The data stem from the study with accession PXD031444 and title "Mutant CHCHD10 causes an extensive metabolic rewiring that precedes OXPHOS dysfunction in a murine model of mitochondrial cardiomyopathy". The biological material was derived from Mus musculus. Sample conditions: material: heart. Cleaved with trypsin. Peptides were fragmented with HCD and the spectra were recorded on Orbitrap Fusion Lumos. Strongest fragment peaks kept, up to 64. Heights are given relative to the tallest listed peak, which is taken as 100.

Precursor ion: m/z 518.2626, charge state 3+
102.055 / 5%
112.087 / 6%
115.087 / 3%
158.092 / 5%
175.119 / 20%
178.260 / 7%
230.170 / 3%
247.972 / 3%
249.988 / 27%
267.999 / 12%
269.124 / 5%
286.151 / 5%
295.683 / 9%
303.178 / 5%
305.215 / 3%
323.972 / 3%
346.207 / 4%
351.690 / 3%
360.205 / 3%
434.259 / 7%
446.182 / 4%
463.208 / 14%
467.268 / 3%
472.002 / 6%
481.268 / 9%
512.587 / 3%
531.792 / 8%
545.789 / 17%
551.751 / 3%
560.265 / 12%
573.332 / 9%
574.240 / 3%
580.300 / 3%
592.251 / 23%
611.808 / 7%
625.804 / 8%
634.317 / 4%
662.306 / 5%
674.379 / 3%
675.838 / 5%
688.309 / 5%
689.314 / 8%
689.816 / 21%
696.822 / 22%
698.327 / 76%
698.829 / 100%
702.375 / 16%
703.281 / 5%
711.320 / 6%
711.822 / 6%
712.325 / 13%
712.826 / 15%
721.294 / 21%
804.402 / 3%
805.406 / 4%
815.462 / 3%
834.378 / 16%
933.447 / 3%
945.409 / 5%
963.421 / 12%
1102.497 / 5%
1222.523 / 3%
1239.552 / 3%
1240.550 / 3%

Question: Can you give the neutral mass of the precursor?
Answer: Computed: 1551.766 Da. Method: (m/z − 1.00728) × 3.

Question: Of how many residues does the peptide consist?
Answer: The peptide is 9 residues long.

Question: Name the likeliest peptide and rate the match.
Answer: [TMTpro]-ERELEEC[Carbamidomethyl]QR
Probability: 0.99

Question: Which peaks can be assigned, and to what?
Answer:
102.055  imm. E
112.087  imm. R-NH3
158.092  y1-NH3
175.119  y1
286.151  y2-NH3
295.683  b2(2+)
303.178  y2
305.215  cleaved tag
351.690  b3-NH3(2+)
360.205  b3(2+)
434.259  b1
446.182  y3-NH3
463.208  y3
481.268  b5(2+)
512.587  prec-NH3(3+)
545.789  b6(2+)
551.751  y8-NH3(2+)
560.265  y8(2+)
573.332  b2-NH3
574.240  y4-H2O
592.251  y4
625.804  b7(2+)
702.375  b3-NH3
703.281  y5-H2O
721.294  y5
815.462  b4-NH3
834.378  y6
945.409  y7-H2O
963.421  y7
1102.497  y8-NH3

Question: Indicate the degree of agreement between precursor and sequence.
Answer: m/z (calc) = 518.2618; error = +1.5 ppm.

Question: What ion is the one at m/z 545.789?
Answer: Assignment for m/z 545.789: b6(2+), i.e. the first 6 residues (ERELEE), charge 2+.

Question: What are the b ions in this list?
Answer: b1, b2, b3, b5, b6 and b7.

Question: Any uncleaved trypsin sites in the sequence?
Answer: 1: after R2.